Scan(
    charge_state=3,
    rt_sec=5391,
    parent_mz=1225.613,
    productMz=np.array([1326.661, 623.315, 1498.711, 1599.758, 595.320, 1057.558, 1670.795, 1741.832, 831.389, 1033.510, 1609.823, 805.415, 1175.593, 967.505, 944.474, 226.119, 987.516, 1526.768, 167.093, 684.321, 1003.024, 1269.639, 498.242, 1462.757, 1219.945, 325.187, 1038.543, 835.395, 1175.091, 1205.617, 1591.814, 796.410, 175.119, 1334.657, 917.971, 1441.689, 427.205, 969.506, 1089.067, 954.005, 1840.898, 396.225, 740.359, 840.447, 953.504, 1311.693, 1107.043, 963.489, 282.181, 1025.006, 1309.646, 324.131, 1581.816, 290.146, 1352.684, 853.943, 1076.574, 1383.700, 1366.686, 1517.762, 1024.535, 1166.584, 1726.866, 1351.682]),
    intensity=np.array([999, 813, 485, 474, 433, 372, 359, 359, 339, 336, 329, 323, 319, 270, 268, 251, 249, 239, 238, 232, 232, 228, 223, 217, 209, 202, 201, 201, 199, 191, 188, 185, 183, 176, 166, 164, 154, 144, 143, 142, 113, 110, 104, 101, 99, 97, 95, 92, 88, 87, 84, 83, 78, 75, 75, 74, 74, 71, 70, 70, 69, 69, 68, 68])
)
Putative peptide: VTVEH(cam)PDKLEEKFPQVAATGDGPDIIFWAHDR
Posterior probability: 0.40
Could also be: VTVE(cam)HPDKLEEKFPQVAATGDGPDIIFWAHDR (confidence 0.35)
Interpreted peaks, taking the likeliest candidate:
175.119	y1
290.146	y2
427.205	y3
498.242	y4
684.321	y5
831.389	y6
944.474	y7
1057.558	y8
1269.639	y10
1326.661	y11
1441.689	y12
1498.711	y13
1599.758	y14
1670.795	y15
1741.832	y16
1840.898	y17
1033.510	y19^2
1107.043	y20^2
1526.768	y27^2
623.315	b5
835.395	b7
963.489	b8
1076.574	b9
1205.617	b10
1334.657	b11
1462.757	b12
1609.823	b13
805.415	b13^2
853.943	b14^2
917.971	b15^2
967.505	b16^2
1003.024	b17^2
1038.543	b18^2
1089.067	b19^2
1175.091	b21^2
1309.646	b24^2
1517.762	y27-18^2
282.181	b3-18
1591.814	b13-18
796.410	b13-18^2
1166.584	b21-17^2
595.320	a5
1219.945	prec-17^3
226.119	internal PQ
324.131	internal EH(cam)
325.187	internal PQV
396.225	internal PQVA
1175.593	b21^2 M+1

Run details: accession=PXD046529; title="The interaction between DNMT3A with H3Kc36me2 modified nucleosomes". The sample under study is from Homo sapiens. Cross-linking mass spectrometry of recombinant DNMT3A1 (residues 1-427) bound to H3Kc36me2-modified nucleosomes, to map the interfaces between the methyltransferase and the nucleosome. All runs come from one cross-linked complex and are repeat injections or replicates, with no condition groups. Experimental condition: material: recombinant DNMT3A1 (1-427) in complex with H3Kc36me2 nucleosomes; treatment: EDC/sulfo-NHS cross-linking; extract: gel bands above DNMT3A1 1-427, tryptic digest. Protein cleavage by trypsin. The spectra were recorded on Orbitrap Fusion Lumos.